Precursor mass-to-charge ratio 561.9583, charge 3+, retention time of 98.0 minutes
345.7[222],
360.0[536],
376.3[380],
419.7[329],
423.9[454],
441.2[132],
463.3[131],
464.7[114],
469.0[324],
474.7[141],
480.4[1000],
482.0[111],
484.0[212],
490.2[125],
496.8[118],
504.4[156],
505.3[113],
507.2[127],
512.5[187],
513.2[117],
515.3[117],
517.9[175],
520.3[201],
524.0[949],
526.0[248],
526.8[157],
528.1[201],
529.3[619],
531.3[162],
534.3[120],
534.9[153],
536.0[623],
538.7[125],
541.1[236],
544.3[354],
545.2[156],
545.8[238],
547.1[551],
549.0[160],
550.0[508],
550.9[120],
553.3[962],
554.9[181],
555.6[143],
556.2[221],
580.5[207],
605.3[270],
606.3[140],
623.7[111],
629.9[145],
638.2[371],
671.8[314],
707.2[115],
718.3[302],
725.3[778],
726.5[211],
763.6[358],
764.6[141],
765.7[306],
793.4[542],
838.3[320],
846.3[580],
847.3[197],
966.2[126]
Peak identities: 419.7 y7 2+ | 480.4 b6 2+ | 484.0 y8 2+ | 490.2 b2 | 524.0 b7 2+ | 556.2 p-H2O 3+ | 605.3 b3 | 606.3 b3 iso1 | 638.2 y5 | 718.3 b4 | 725.3 y6 | 726.5 y6 iso1 | 838.3 y7 | 846.3 b5 | 847.3 b5 iso1
Putative peptide: [TMT6plex]-LM[Oxidation]DLQLSDSNFR (confidence 99%)
Monoisotopic mass: 1682.8501 Da | Intensity explained: 33% | Backbone bonds with an ion: 6 of 11 | Protein: THO complex subunit 1 (THOC1, Q96FV9) | Location: 307-318 | Neutral mass: 1682.853 Da | Residues the ladder does not order: L1-M2, D8-R12

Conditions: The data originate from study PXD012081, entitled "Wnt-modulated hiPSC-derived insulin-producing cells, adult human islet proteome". The biological source of the sample is Homo sapiens. The proteins underwent trypsin digestion. Run on Orbitrap Fusion, fragmented with CID. Fragment m/z values are accurate only to about 0.5.